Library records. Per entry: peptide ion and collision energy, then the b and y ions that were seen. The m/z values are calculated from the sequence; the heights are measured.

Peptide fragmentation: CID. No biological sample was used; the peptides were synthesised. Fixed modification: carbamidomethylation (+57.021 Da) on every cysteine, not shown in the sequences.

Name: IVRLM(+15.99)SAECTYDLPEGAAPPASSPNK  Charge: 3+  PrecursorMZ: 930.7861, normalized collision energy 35
261.16	1	y2
302.16	1	y6++
315.19	1	b5++
358.21	3	y3
369.26	2	b3
394.23	1	b7++
399.21	6	y8++
445.24	3	y4
470.25	1	y10++
482.34	1	b4
532.27	3	y5
563.28	1	y12++
589.29	1	b10++
611.81	50	y13++
629.38	3	b5
668.35	8	y14++
670.82	3	b11++
700.36	4	y7
716.41	1	b6
725.86	1	y15++
728.33	19	b12++
784.88	32	b13++
787.45	2	b7
797.42	100	y8
807.39	2	y16++
833.40	2	b14++
857.92	3	y17++
868.45	25	y9
897.92	8	b15++
916.49	8	b8
939.49	7	y10
961.95	17	b17++
996.51	15	y11
997.47	81	b18++
1002.45	1	y19++
1046.00	2	b19++
1076.52	3	b9
1081.49	1	y21++
1094.52	1	b20++
1125.55	4	y12
1130.04	2	b21++
1173.56	6	b22++
1177.57	2	b10
1211.55	2	y23++
1217.07	3	b23++
1222.61	54	y13
1265.60	1	b24++
1289.60	1	y24++
1322.62	1	b25++
1335.69	2	y14
1340.63	2	b11
1450.72	2	y15
1455.66	4	b12
1568.74	21	b13
1613.78	1	y16
1922.90	1	b17
1993.94	1	b18

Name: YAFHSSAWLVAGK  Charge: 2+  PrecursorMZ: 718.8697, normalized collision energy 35
204.13	2	y2
235.11	5	b2
275.17	15	y3
337.21	6	y6++
347.15	2	b6++
374.24	14	y4
382.18	1	b3
416.24	3	y8++
475.71	11	b8++
487.32	16	y5
519.24	48	b4
528.29	59	y10++
532.25	5	b9++
581.79	5	b10++
601.82	55	y11++
606.27	12	b5
617.31	7	b11++
637.34	16	y12++
645.82	14	b12++
673.40	26	y6
693.30	6	b6
744.44	7	y7
764.34	7	b7
831.47	40	y8
918.50	100	y9
950.42	7	b8
1055.56	34	y10
1063.50	18	b9
1162.57	28	b10
1202.63	6	y11
1233.61	16	b11
1273.67	2	y12
1290.63	16	b12

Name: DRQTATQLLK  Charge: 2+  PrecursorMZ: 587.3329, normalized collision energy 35
260.20	8	y2
272.14	3	b2
286.64	1	b5++
337.17	2	b6++
337.22	2	y6++
373.28	5	y3
400.19	2	b3
401.20	5	b7++
451.77	1	y8++
457.74	13	b8++
501.24	5	b4
501.34	5	y4
514.28	2	b9++
529.82	100	y9++
572.28	7	b5
602.39	3	y5
673.33	6	b6
673.42	6	y6
774.47	3	y7
801.38	23	b7
902.53	4	y8
914.47	39	b8
1027.55	35	b9

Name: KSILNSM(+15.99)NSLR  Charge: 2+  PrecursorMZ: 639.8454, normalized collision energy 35
216.13	1	b2
288.20	4	y2
322.19	2	b6++
329.22	5	b3
362.18	1	y6++
375.24	3	y3
419.20	1	y7++
442.30	14	b4
475.74	5	y8++
489.28	5	y4
496.25	1	b9++
532.28	2	y9++
552.79	5	b10++
556.35	3	b5
575.80	100	y10++
643.38	1	b6
723.35	19	y6
790.41	1	b7
837.39	31	y7
904.46	1	b8
950.47	20	y8
991.49	1	b9
1063.56	9	y9
1104.57	27	b10
1150.59	95	y10

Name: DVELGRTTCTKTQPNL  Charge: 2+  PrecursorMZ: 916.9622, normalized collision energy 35
343.20	45	y3
344.15	7	b3
457.23	8	b4
471.26	7	y4
514.25	1	b5
567.27	2	b10++
572.30	5	y5
582.29	2	y10++
631.31	2	b11++
660.34	4	y11++
670.35	30	b6
681.84	8	b12++
688.85	11	y12++
700.40	10	y6
745.39	21	y13++
745.87	61	b13++
771.40	9	b7
794.39	13	b14++
801.45	24	y7
809.91	17	y14++
851.41	36	b15++
859.45	100	y15++
872.45	23	b8
961.48	3	y8
1032.48	13	b9
1062.52	4	y9
1133.53	19	b10
1163.57	5	y10
1261.62	48	b11
1319.67	1	y11
1362.67	16	b12
1376.70	6	y12
1489.78	1	y13
1490.73	93	b13
1618.82	1	y14